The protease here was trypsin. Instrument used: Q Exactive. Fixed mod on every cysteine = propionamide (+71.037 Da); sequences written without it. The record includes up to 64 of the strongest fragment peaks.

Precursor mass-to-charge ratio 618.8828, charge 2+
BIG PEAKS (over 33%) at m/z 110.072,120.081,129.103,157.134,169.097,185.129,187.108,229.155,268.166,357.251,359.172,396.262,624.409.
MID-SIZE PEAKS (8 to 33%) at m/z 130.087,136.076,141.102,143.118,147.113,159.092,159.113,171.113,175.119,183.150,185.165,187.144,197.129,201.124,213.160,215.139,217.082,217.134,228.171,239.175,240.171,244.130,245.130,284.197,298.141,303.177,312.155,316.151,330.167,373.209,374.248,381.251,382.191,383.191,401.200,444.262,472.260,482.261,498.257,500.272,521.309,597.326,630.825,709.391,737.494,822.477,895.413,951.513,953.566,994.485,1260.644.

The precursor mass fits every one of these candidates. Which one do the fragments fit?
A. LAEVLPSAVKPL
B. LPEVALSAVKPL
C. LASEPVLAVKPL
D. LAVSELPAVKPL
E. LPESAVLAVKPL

Best fit: D

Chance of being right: 0.99
Peaks accounted for: 185.129 b2 | 268.166 internal-PAV | 229.155 y2 | 396.262 internal-PAVK | 624.409 y6 | 157.134 a2 | 357.251 y3 | 330.167 internal-SEL | 298.141 internal-VSE-18 | 953.566 y9 | 316.151 internal-VSE | 284.197 b3 | 500.272 b5 | 482.261 b5-18 | 312.155 internal-SEL-18 | 381.251 internal-LPAV | 737.494 y7